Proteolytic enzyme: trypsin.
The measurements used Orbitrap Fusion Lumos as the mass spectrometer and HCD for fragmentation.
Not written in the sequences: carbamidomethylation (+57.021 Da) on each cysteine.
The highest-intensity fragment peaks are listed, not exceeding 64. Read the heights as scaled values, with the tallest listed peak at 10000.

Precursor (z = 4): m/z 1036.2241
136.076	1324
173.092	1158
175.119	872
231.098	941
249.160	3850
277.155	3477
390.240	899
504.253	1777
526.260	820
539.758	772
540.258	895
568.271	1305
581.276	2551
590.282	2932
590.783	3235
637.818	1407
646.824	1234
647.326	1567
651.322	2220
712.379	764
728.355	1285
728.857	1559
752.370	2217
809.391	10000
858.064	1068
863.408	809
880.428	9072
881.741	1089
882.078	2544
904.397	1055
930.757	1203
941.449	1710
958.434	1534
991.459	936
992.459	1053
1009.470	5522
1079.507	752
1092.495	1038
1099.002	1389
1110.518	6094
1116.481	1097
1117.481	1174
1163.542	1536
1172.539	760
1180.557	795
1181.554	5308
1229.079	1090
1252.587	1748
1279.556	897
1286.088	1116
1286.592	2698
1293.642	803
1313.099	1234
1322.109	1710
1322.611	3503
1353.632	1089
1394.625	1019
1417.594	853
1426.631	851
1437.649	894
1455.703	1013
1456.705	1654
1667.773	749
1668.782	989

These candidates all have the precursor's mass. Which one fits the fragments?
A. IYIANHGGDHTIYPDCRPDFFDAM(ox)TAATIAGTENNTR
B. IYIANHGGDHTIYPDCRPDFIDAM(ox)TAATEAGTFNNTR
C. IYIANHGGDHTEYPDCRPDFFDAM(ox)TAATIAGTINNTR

B.

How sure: confident, 99%
Ion assignments: 809.391: y7; 880.428: y8; 1110.518: y10; 1009.470: y9; 1181.554: y11; 249.160: a2; 277.155: b2; 590.783: b11(2+) isotope; 590.282: b11(2+); 1286.592: b22(2+) isotope; 581.276: b11-18(2+); 651.322: y5; 752.370: y6; 504.253: y4; 1252.587: y12; 941.449: b9; 1456.705: b13 isotope; 647.326: b12(2+) isotope; 728.857: b13(2+) isotope; 1163.542: y11-18; 637.818: b12-18(2+); 136.076: imm Y; 728.355: b13(2+); 646.824: b12(2+); 1313.099: b23-17(2+); 173.092: int. TA; 1286.088: b22(2+); 1353.632: y13; 992.459: b17(2+); 1455.703: b13; 1668.782: b15 isotope; 231.098: int. TE; 991.459: y9-18; 390.240: b3; 540.258: b10(2+) isotope; 175.119: y1; 863.408: y8-17; 539.758: b10(2+); 712.379: b6; 1667.773: b15